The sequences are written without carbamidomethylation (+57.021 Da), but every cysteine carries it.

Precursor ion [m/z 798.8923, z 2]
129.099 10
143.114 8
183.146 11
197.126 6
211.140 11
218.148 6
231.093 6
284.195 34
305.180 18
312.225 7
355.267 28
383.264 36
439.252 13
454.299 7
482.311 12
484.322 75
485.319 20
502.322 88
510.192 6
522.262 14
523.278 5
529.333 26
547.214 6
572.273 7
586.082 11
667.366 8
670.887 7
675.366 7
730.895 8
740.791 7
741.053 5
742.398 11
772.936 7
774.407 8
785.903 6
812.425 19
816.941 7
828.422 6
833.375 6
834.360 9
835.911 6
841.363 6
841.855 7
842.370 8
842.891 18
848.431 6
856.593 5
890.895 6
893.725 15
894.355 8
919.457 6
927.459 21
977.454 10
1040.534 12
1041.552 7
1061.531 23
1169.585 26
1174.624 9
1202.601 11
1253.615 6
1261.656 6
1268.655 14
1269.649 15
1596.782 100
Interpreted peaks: 218.148 [y2] | 305.180 [y3] | 977.454 [y11] | 1253.615 [y13] | 231.093 [b2] | 848.431 [b7]
Assignment: TEIYIVEGDSAGGSAK
Certainty: 90%
Other candidates: n/a
Elemental formula: C68H109N17O27
Precursor error: +1.4 ppm
Cleavages seen: 6 of 15
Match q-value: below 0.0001
Protein match: DNA topoisomerase (ATP-hydrolyzing) (CPM_0588, A0A1N5TKJ0)
Residues: 435-450
Species: Cuniculiplasma divulgatum
Observed mass: 1595.770 Da
Residues the ladder does not order: T1-E2, Y4-I5, V6-E7, G8-G13, A15-K16

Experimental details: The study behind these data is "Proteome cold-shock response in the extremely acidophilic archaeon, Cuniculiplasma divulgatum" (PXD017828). Species of origin: Cuniculiplasma divulgatum. Sample details: strain: S5 (JCM 30642T); material: cells; medium: modified DSMZ medium 88. Digestion protease: trypsin.